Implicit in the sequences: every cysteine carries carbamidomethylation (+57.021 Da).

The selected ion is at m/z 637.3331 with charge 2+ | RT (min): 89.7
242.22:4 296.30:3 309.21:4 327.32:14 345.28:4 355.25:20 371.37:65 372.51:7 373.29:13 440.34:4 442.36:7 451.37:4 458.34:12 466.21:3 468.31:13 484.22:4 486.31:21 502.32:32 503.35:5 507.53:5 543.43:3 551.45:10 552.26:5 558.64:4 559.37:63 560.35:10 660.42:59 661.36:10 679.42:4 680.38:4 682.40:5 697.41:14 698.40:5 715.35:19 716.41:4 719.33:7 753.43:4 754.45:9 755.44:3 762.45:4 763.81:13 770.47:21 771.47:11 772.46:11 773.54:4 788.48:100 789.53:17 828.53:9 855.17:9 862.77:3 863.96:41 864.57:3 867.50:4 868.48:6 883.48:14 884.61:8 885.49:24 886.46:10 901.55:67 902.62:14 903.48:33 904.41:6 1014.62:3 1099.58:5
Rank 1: GDSIIQTGMPVR, probability 99%
Precursor mass error: +1.6 ppm
Source protein: UDP-N-acetylglucosamine--N-acetylmuramyl-(pentapeptide) pyrophosphoryl-undecaprenol N-acetylglucosamine transferase (murG, Q6MIG1)
Protein positions: 158-169
Explained peaks:
242.22	b3-H2O
345.28	a4
355.25	b4-H2O
371.37	y3
372.51	y3+i
373.29	b4
451.37	y8(2+)
458.34	a5
468.31	b5-H2O
486.31	b5
502.32	y4
503.35	y4+i
551.45	y10(2+)
559.37	y5
560.35	y5+i
660.42	y6
661.36	y6+i
697.41	b7-H2O
715.35	b7
716.41	b7+i
754.45	b8-H2O
770.47	y7-H2O
772.46	b8
773.54	b8+i
788.48	y7
789.53	y7+i
883.48	y8-H2O
885.49	b9-H2O
901.55	y8
902.62	y8+i
903.48	b9
904.41	b9+i
1014.62	y9
1099.58	b11

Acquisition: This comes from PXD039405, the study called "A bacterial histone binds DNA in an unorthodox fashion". Conditions of this sample: organism: Bdellovibrio bacteriovorus; material: cells; extract: sucrose gradient top fraction (soluble cytosolic proteins); method: LTQ Orbitrap Velos, CID, 120 min stepped gradient. The proteins underwent trypsin digestion. Frag. method: CID. Expect fragment mass errors of up to 0.5 m/z.